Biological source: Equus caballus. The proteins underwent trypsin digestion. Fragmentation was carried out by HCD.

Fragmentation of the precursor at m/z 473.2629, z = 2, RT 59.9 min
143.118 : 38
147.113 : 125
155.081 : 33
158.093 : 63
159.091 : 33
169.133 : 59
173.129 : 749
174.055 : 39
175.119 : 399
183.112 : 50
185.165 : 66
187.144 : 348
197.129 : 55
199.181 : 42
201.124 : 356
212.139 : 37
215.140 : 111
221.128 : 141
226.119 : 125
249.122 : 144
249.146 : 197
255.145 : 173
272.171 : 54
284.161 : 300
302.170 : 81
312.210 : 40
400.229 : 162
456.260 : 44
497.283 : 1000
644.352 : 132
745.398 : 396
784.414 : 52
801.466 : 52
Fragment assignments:
y1 +R	175.12
y2 +P	272.17
y4 +GA	400.23
y5 +P	497.28
y5++	249.15
y6 +F	644.35
y7 +T	745.40
b2 +SL	201.12
b3 +T	302.17
y1-NH3	158.09
y2-NH3	255.15
b2-H2O	183.11
b3-H2O	284.16
a2	173.13
internal-PG	155.08
internal-LT-CO	187.14
internal-LT-H2O	197.13
internal-LT	215.14
internal-TF-CO	221.13
internal-PGA	226.12
internal-TF	249.12
Candidate sequences: {"SLTFPGAPR": 0.99}
Modified residues: none
Calculated mass: 944.5080 Da
Mass error: +3.5 ppm
Matched intensity: 89%
Bonds covered: 6 of 8
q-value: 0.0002
From protein: L-fucose kinase (FCSK, A0A9L0RJQ5)
Protein's organism: Equus caballus
Measured neutral mass: 944.511 Da
Order taken from the database: S1-L2, G6-A7